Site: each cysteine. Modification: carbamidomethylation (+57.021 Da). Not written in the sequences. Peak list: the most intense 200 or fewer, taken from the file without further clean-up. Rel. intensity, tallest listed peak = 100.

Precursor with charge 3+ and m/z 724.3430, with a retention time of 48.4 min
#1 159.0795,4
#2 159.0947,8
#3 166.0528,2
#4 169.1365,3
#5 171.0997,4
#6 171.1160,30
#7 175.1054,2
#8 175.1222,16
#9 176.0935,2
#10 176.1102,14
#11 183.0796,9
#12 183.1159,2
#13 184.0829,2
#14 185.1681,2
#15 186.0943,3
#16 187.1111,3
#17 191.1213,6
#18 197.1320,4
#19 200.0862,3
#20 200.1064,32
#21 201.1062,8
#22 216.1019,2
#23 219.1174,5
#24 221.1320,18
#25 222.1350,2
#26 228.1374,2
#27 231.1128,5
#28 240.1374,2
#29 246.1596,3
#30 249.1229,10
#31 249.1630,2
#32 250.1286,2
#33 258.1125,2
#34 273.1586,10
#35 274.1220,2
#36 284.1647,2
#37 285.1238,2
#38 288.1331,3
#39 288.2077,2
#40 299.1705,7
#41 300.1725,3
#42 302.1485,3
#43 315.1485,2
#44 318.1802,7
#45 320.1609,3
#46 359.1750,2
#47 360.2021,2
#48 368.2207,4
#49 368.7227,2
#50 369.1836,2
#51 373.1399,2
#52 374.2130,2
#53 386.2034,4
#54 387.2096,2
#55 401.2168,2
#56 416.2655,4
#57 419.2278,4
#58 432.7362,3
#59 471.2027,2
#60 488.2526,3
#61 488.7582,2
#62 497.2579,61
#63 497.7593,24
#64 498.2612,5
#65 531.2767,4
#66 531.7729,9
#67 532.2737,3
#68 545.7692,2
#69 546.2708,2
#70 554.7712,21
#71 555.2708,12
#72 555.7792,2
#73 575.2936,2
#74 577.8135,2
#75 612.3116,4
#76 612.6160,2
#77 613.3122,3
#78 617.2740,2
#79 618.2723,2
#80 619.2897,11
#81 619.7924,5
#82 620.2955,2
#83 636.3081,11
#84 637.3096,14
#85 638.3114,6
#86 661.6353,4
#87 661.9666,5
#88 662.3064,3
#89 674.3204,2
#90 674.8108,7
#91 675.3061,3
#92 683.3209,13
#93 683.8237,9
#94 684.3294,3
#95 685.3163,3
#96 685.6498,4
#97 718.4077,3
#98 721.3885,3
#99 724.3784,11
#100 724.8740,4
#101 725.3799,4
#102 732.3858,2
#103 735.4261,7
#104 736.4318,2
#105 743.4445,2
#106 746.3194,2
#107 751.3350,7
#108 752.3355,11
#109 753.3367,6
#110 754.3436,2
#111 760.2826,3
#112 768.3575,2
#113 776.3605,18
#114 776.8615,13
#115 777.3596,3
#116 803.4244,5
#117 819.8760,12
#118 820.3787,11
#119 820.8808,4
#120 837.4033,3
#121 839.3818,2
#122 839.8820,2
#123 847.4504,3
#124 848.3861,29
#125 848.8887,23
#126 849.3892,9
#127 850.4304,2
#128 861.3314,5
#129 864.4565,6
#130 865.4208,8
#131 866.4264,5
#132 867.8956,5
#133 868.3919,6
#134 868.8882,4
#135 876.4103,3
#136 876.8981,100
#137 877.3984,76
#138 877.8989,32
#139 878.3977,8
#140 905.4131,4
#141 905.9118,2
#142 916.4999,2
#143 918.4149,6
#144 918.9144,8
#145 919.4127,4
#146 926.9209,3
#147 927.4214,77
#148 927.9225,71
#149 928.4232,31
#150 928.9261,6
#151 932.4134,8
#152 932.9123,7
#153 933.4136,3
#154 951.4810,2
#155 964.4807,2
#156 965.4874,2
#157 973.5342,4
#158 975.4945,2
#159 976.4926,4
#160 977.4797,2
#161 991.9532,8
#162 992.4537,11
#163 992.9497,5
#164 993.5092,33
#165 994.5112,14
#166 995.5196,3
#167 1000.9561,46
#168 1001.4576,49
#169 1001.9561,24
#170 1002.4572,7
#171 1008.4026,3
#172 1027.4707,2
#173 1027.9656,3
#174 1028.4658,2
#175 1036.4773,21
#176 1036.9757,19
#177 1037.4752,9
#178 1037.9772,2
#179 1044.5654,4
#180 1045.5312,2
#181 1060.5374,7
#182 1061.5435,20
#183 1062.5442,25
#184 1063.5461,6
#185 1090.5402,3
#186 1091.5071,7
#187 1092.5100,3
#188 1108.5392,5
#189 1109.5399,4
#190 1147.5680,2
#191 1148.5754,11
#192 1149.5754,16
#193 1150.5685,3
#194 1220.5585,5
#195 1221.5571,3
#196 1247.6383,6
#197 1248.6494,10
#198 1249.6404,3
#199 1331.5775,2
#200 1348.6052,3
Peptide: VAFTGGSWQEDEEYRQLR (confidence 0.99)
Mods: none | Bond coverage: 14 of 17 | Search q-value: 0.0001 | Species: Moorella thermoacetica | Observed mass: 2170.007 Da | Residues the ladder does not order: Y14-R15, Q16-R18
Peaks accounted for: 231.1128 -> internal FT-H2O | 249.1229 -> internal FT | 250.1286 -> internal FT 13C | 302.1485 -> internal AFT-H2O | 318.1802 -> b3 | 320.1609 -> internal AFT | 401.2168 -> b4-H2O | 416.2655 -> y3 | 419.2278 -> b4 | 432.7362 -> y6++ | 488.2526 -> y7-H2O++ | 488.7582 -> y7-H2O++ 13C | 497.2579 -> y7++ | 497.7593 -> y7++ 13C | 498.2612 -> y7++ 13C2 | 545.7692 -> y8-H2O++ | 546.2708 -> y8-H2O++ 13C | 554.7712 -> y8++ | 555.2708 -> y8++ 13C | 619.2897 -> y9++ | 619.7924 -> y9++ 13C | 620.2955 -> y9++ 13C2 | 674.3204 -> y10-H2O++ | 674.8108 -> y10-NH3++ | 675.3061 -> y10-NH3++ 13C | 683.3209 -> y10++ | 683.8237 -> y10++ 13C | 684.3294 -> y10++ 13C2 | 735.4261 -> y5 | 736.4318 -> y5 13C | 776.3605 -> y11++ | 776.8615 -> y11++ 13C | 777.3596 -> y11++ 13C2 | 819.8760 -> y12++ | 820.3787 -> y12++ 13C | 820.8808 -> y12++ 13C2 | 839.3818 -> y13-H2O++ | 839.8820 -> y13-H2O++ 13C | 848.3861 -> y13++ | 848.8887 -> y13++ 13C | 849.3892 -> y13++ 13C2 | 867.8956 -> y14-H2O++ | 868.3919 -> y14-NH3++ | 868.8882 -> y14-NH3++ 13C | 876.8981 -> y14++ | 877.3984 -> y14++ 13C | 877.8989 -> y14++ 13C2 | 878.3977 -> y14++ 13C3 | 918.4149 -> y15-H2O++ | 918.9144 -> y15-NH3++ | 919.4127 -> y15-NH3++ 13C | 927.4214 -> y15++ | 927.9225 -> y15++ 13C | 928.4232 -> y15++ 13C2 | 928.9261 -> y15++ 13C3 | 975.4945 -> y7-H2O | 991.9532 -> y16-H2O++ | 992.4537 -> y16-H2O++ 13C | 992.9497 -> y16-H2O++ 13C2 | 993.5092 -> y7 | 994.5112 -> y7 13C | 995.5196 -> y7 13C2 | 1000.9561 -> y16++ | 1001.4576 -> y16++ 13C | 1001.9561 -> y16++ 13C2 | 1002.4572 -> y16++ 13C3 | 1027.4707 -> y17-H2O++ | 1027.9656 -> y17-NH3++ | 1028.4658 -> y17-NH3++ 13C | 1036.4773 -> y17++ | 1036.9757 -> y17++ 13C | 1037.4752 -> y17++ 13C2 | 1037.9772 -> y17++ 13C3 | 1091.5071 -> y8-NH3 | 1092.5100 -> y8-NH3 13C | 1108.5392 -> y8 | 1109.5399 -> y8 13C | 1220.5585 -> y9-NH3 | 1221.5571 -> y9-NH3 13C | 1348.6052 -> y10-NH3

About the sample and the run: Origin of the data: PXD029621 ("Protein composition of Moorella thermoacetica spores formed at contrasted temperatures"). Material from Moorella thermoacetica ATCC 39073 was analysed. Conditions of this sample: strain: ATCC 39073; material: spores; treatment: sporulation at 55 °C; medium: meat liver agar; extract: total spore protein extract. Peptides were generated by digestion with trypsin. Spectra from Exactive Plus, fragmentation method HCD.